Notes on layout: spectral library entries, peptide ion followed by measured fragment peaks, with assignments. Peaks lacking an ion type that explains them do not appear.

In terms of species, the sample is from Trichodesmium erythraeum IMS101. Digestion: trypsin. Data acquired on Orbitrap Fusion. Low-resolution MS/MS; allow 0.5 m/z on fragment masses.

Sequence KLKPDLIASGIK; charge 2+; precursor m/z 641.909
129.10|47[y1-18]  147.02|13[y1]
224.18|4[b2-18]  225.13|5[b2-17]
242.13|15[b2]  260.15|7[y2]
370.16|9[b3]  404.19|16[y4]
405.15|6[y4 isotope]  475.25|21[y5]
521.21|19[y10^2+]  588.33|7[y6]
701.36|13[y7]  816.42|9[y8]
895.42|8[y9-18]  913.46|100[y9]
914.42|39[y9 isotope]  1023.53|10[b10]
1024.41|4[b10 isotope]  1041.53|25[y10]
1042.56|8[y10 isotope]  1154.66|10[y11]
1155.51|6[y11 isotope]
Conf.: near certain

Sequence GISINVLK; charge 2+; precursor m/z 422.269
129.12|4[y1-18]  143.06|100[a2]
147.04|8[y1]  171.07|8[b2]
242.16|2[y2-18]  260.18|14[y2]
359.21|5[y3]  414.17|24[precursor-17^2+]
456.22|4[y4-17]  457.20|1[y4-17 isotope]
473.24|12[y4]  474.18|5[y4 isotope]
586.35|4[y5]  587.31|2[y5 isotope]
673.32|23[y6]
Conf.: near certain

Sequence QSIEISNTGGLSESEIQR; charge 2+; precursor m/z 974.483
215.95|56[b2]  416.18|52[y3]
430.09|48[a4]  440.17|61[b4-18]
458.27|76[b4]  529.22|42[y10-18^2+]
545.23|62[y4]  632.17|41[y5]
848.38|53[y7]  1075.35|64[y10]
1076.50|45[y10 isotope]  1377.60|100[y13]
1490.66|42[y14]  1491.63|37[y14 isotope]
Conf.: near certain

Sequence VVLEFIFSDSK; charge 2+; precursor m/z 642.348
171.09|100[a2]  199.12|70[b2]
217.09|13[y2-17]  234.05|30[y2]
332.02|20[y3-17]  349.04|12[y3]
436.10|34[y4]  441.05|12[b4]
560.25|12[a5]  583.18|96[y5]
584.19|41[y5 isotope]  696.34|31[y6]
697.22|17[y6 isotope]  843.33|36[y7]
972.38|19[y8]  1085.42|63[y9]
1086.41|21[y9 isotope]
Conf.: near certain

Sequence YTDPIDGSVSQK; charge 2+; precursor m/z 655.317
237.01|11[a2]  362.07|27[b3-18 or y3]
465.77|31[y9^2+]  548.39|12[y5]
605.28|20[y6]  720.30|100[y7]
833.46|27[y8]  834.43|11[y8 isotope]
913.46|25[y9-17]  930.52|38[y9]
931.48|19[y9 isotope]  1045.45|37[y10]
Conf.: near certain

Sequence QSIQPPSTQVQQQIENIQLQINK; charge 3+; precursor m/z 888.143
129.03|63[y1-18]  216.05|55[b2]
243.09|64[y2-18]  261.06|91[y2]
329.06|81[b3]  374.12|40[y3]
439.14|89[b4-18]  457.16|97[b4]
502.21|55[y4]  615.28|89[y5]
738.22|72[b7]  739.18|45[b7 isotope]
743.33|54[y6]  856.45|57[y7]
1099.49|100[y9]
Conf.: near certain